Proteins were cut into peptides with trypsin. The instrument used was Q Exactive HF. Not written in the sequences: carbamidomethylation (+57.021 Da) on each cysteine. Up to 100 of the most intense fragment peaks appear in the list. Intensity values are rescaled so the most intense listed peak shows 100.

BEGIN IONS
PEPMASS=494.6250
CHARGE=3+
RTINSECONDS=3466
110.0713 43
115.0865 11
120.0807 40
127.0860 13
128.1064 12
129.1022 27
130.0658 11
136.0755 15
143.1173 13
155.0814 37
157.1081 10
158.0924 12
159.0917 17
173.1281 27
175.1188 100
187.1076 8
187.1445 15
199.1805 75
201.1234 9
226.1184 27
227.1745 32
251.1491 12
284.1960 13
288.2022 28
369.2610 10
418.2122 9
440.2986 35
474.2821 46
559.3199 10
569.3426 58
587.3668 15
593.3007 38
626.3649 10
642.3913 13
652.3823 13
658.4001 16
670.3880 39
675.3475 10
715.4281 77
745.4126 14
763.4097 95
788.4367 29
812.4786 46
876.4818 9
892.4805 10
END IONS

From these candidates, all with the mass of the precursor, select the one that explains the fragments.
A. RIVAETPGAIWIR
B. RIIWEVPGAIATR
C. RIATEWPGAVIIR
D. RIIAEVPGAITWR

Candidate A. For the b and y ions, the match counts are 11 for A, 1 for B, 2 for C and 1 for D.

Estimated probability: 99%
Peaks accounted for:
mz,ion
175.1188,y1
288.2022,y2
474.2821,y3
587.3668,y4
658.4001,y5
715.4281,y6
812.4786,y7
369.2610,b3
440.2986,b4
569.3426,b5
670.3880,b6
157.1081,y1-H2O
158.0924,y1-NH3
127.0860,b2-NH3²⁺
652.3823,b6-H2O
642.3913,a6
155.0814,int PG
226.1184,int PGA
284.1960,int IVA
159.0917,Imm-W